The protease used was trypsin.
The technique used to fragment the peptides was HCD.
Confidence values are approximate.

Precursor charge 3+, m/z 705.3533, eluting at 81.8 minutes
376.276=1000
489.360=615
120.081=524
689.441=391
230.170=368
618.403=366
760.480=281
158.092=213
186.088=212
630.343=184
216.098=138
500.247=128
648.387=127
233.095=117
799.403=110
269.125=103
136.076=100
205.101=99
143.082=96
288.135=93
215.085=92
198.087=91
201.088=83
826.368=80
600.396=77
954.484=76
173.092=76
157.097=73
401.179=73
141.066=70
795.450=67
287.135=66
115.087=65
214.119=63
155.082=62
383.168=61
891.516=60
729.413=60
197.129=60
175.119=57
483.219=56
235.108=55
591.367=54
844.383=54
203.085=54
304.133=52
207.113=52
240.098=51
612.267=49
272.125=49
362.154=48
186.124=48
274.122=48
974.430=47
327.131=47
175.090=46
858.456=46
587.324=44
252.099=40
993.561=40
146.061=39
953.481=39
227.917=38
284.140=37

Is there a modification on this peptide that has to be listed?
Modified: yes (a TMT 6/10/11-plex tag on K17).

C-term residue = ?
Lysine, written K.

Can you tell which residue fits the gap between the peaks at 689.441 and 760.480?
They sit 71.039 apart, and that matches alanine (A) (residue mass 71.037).

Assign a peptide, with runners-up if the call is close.
NATNVEQSFMTMAAEIK[TMT6plex], firm, 99%

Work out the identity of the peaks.
y1 at 376.276 | y2 at 489.360 | F immonium at 120.081 | y4 at 689.441 | whole tag at 230.170 | y3 at 618.403 | y5 at 760.480 | a2 at 158.092 | b2 at 186.088 | TN internal at 216.098 | b5 at 500.247 | MT internal at 233.095 | y12-NH3^2 at 799.403 | b3-H2O at 269.125 | MT-CO internal at 205.101 | AA internal at 143.082 | MT-H2O internal at 215.085 | TN-H2O internal at 198.087 | AE internal at 201.088 | b8-H2O at 826.368 | y3-H2O at 600.396 | AT internal at 173.092 | b4 at 401.179 | b3 at 287.135 | AA-CO internal at 115.087 | NV internal at 214.119 | AT-H2O internal at 155.082 | b4-H2O at 383.168 | y6 at 891.516 | b5-NH3 at 483.219 | SF internal at 235.108 | b8 at 844.383 | MA internal at 203.085 | TMA internal at 304.133 | SF-CO internal at 207.113 | b6-NH3 at 612.267 | AAE internal at 272.125 | NV-CO internal at 186.124 | MAA internal at 274.122 | b9-NH3 at 974.430 | MA-CO internal at 175.090

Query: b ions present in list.
b2, b3, b4, b5 and b8.

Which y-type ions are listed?
y1, y2, y3, y4, y5 and y6.